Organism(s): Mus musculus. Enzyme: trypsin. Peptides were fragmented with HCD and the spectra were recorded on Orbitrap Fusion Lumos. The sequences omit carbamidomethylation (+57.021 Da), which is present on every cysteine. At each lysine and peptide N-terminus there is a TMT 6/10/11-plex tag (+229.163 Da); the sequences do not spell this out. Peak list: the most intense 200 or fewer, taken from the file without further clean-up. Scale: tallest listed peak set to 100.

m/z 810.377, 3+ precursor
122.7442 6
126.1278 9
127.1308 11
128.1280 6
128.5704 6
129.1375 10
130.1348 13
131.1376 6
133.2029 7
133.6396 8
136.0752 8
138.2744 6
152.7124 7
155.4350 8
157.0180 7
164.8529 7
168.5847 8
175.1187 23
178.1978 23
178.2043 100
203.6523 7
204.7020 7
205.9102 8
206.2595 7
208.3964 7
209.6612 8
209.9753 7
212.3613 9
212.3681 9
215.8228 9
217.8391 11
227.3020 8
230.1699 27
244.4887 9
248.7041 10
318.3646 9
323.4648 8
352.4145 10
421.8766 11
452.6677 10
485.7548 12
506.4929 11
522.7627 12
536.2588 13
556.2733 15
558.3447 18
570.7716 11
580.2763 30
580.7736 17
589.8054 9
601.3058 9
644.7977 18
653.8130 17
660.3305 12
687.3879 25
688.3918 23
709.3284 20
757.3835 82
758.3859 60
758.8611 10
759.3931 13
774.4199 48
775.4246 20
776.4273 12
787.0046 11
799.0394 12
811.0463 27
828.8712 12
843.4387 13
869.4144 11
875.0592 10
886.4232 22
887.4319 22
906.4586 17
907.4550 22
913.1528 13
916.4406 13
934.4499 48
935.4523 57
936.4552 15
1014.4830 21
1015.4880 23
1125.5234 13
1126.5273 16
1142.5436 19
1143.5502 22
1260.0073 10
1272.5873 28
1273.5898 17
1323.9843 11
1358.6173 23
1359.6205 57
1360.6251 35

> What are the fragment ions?
  175.12 y1
  660.33 y6
  757.38 y7
  886.42 y8
  1014.48 y9
  1142.54 y10
  1358.62 y12
  558.34 b4
  687.39 b5
  774.42 b6
  934.45 b7
  536.26 b8^2
  556.27 y5-17
  1125.52 y10-17
  916.44 b7-18
  570.77 b9-18^2
  906.46 a7
  230.17 cleaved tag
  126.13 tag reporter
  127.13 tag reporter
  128.13 tag reporter
  129.14 tag reporter
  130.13 tag reporter
  131.14 tag reporter
  688.39 b5+i
  758.39 y7+i
  759.39 y7+2i
  775.42 b6+i
  776.43 b6+2i
  887.43 y8+i
  1015.49 y9+i
  1126.53 y10-17+i
  1143.55 y10+i

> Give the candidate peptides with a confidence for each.
VASAESCHSEQQEPSPTAER
Chance of being right: 99%

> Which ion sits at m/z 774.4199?
Assignment for m/z 774.4199: b6, i.e. the first 6 residues (VASAES), charge 1+.

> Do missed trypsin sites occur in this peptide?
Count: 0.

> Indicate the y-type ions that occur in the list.
y1, y6, y7, y8, y9, y10 and y12.